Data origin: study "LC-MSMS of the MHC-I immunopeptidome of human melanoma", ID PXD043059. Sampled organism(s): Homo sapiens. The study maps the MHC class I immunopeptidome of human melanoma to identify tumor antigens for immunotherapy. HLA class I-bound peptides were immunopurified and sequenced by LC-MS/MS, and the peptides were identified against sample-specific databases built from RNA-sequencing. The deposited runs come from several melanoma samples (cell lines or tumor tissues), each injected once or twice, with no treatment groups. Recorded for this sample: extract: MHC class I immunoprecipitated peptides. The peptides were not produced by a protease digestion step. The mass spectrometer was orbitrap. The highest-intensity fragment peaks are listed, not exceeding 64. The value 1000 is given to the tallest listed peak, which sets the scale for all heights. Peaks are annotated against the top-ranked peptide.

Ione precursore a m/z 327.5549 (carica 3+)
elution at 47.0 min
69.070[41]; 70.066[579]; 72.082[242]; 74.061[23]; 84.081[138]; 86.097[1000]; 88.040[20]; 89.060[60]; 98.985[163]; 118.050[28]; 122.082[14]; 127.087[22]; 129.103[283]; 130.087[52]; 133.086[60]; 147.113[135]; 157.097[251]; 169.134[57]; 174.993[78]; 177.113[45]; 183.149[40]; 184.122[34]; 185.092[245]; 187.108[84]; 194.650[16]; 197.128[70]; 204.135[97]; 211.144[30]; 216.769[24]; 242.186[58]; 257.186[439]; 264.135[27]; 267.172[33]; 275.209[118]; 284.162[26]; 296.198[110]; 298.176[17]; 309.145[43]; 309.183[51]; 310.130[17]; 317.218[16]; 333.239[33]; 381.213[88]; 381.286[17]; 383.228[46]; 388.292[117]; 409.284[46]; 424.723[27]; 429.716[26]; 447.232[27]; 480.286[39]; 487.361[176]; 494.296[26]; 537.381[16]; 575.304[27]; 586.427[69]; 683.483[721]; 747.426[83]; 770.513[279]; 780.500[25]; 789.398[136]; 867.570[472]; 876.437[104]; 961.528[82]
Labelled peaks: 70.066 (imm P), 72.082 (imm V), 74.061 (y1^2), 84.081 (imm K-NH3), 86.097 (imm L/I), 129.103 (y1-H2O), 130.087 (y1-NH3), 147.113 (y1), 157.097 (internal PS-CO), 169.134 (internal PV-CO), 183.149 (a2), 185.092 (internal PS), 194.650 (y3^2), 197.128 (internal PV), 211.144 (b2), 242.186 (internal IK), 275.209 (y2), 284.162 (internal SPV), 296.198 (internal PVV), 298.176 (b3), 381.213 (internal PSPV), 383.228 (internal SPVV), 388.292 (y3), 409.284 (internal PVVI), 480.286 (internal PSPVV), 487.361 (y4), 494.296 (b5), 537.381 (internal PVVIK), 586.427 (y5), 683.483 (y6), 770.513 (y7), 867.570 (y8)
Hits: {"LPSPVVIKK": "99%"}
Modifications: none
Theoretical neutral mass: 979.6430 Da
Precursor error: -0.1 ppm
Explained intensity: 74%
Cleavages seen: 8 of 8
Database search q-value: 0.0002
Observed mass: 979.643 Da